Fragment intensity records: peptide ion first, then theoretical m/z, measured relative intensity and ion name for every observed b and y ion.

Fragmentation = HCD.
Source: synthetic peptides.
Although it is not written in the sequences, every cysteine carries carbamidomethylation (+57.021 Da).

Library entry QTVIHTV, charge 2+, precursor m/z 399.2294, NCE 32
110.071	999	immonium H
118.086	160	y1
219.134	360	y2
230.114	50	b2
284.676	80	y5^2+
290.166	70	b5^2+
329.182	30	b3
340.690	120	b6^2+
356.193	729	y3
469.277	410	y4
568.345	210	y5
579.325	30	b5
669.393	40	y6
680.373	30	b6

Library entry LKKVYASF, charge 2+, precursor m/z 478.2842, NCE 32
166.086	999	y1
242.186	130	b2
253.118	689	y2
324.155	40	y3
352.229	10	b6^2+
370.281	40	b3
395.745	40	b7^2+
421.742	40	y7^2+
469.350	100	b4
487.219	40	y4
586.287	10	y5
632.413	70	b5
703.450	140	b6
714.382	370	y6
790.482	150	b7
842.477	230	y7

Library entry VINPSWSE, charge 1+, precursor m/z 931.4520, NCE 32
213.160	220	b2
235.092	120	y2
327.203	410	b3
421.172	260	y3
424.255	50	b4
508.204	60	y4
511.287	70	b5
605.257	999	y5
697.367	40	b6
719.299	110	y6

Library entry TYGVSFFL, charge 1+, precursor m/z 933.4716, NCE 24
265.118	175	b2
279.170	587	y2
322.140	500	b3
421.208	450	b4
426.239	125	y3
508.240	387	b5
513.271	487	y4
612.339	150	y5
655.309	937	b6
669.361	475	y6
802.377	999	b7
832.424	87	y7

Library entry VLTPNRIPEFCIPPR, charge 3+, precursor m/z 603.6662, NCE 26
175.119	40	y1
185.116	20	y3^2+
213.160	300	b2
314.207	150	b3
369.224	190	y3
395.207	20	y6^2+
482.309	60	y4
508.255	60	y8^2+
584.330	10	b10^2+
642.339	70	y5
681.404	20	b6
699.869	30	y11^2+
748.396	999	y12^2+
789.408	50	y6
794.488	20	b7
798.919	829	y13^2+
855.461	100	y14^2+
918.450	10	y7
1015.503	40	y8

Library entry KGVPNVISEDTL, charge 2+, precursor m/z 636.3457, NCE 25
132.102	290	y1
186.124	20	b2
233.150	519	y2
285.192	490	b3
298.182	10	b6^2+
348.177	120	y3
354.724	40	b7^2+
382.245	20	b4
398.240	30	b8^2+
462.761	10	b9^2+
477.219	50	y4
496.288	70	b5
520.275	170	b10^2+
564.251	230	y5
570.798	999	b11^2+
595.356	470	b6
677.335	140	y6
708.440	959	b7
776.404	20	y7
795.472	230	b8
924.515	280	b9
987.499	200	y9
1039.542	639	b10
1140.589	320	b11

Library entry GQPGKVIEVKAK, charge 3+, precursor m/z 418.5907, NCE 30
147.113	140	y1
186.087	320	b2
218.150	130	y2
346.245	110	y3
445.313	110	y4
457.805	70	y8^2+
486.316	220	y9^2+
534.842	999	y10^2+
574.356	140	y5
687.440	320	y6
786.508	200	y7
914.603	40	y8
971.625	70	y9

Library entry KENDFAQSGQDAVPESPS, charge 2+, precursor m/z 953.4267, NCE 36
106.050	20	y1
203.103	999	y2
258.145	40	b2
290.135	769	y3
419.177	30	y4
487.215	90	b4
516.230	859	y5
610.763	30	b11^2+
615.298	40	y6
634.283	70	b5
705.320	110	b6
833.379	120	b7
920.411	50	b8
1105.491	30	b10
1220.518	50	b11
1291.555	80	b12
1390.623	210	b13